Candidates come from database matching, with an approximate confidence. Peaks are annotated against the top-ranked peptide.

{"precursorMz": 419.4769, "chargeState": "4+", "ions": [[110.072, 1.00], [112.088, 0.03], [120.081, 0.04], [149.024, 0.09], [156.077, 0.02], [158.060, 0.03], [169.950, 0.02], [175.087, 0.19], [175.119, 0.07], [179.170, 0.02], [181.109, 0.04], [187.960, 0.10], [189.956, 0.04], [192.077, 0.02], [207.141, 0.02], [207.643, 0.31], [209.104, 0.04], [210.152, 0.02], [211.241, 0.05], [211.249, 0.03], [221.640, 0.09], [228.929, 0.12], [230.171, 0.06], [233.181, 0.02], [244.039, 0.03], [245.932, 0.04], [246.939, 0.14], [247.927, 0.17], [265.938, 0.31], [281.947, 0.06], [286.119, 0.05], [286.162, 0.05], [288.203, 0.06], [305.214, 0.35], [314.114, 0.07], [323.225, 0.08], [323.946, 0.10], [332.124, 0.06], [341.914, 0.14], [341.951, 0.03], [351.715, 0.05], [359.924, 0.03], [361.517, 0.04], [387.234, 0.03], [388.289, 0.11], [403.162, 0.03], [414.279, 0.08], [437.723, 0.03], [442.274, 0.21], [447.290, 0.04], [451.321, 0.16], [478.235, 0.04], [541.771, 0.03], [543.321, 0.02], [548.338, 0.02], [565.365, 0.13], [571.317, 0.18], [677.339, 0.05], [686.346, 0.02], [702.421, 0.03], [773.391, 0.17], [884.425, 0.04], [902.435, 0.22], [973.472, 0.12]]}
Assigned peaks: 451.321 (y1), 565.365 (y2), 702.421 (y3), 351.715 (y3++), 387.234 (y4++), 442.274 (b1), 221.640 (b1++), 571.317 (b2), 286.162 (b2++), 773.391 (b3), 902.435 (b4), 973.472 (b5), 548.338 (y2-NH3), 884.425 (b4-H2O), 478.235 (b5-H2O++), 414.279 (a1), 543.321 (a2), 181.109 (AH-CO internal), 209.104 (AH internal), 314.114 (EW(+15.99)-H2O internal), 332.124 (EW(+15.99) internal), 403.162 (W(+15.99)EA internal), 110.072 (imm H), 305.214 (cleaved tag)
Candidate sequences: {"(+304.21)-HEW(+15.99)EAHNK(+304.21)": "high, 90%"}
Error: +0.8 ppm | Protein: Spectrin beta chain, non-erythrocytic 1 (SPTBN1, Q01082) | Location: 2208-2215 | Species: Homo sapiens | Order taken from the database: none

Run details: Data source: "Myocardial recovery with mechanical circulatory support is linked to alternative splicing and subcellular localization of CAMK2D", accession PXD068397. The specimen is from Homo sapiens. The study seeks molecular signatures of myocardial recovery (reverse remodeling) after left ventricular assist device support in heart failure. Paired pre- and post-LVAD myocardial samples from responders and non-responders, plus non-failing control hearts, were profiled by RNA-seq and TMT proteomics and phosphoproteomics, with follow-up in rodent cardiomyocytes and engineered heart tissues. Digestion of the proteins employed trypsin. The instrument was Q Exactive HF-X. Fragment m/z values are singly charged equivalents where a charge could be assigned, and as recorded otherwise.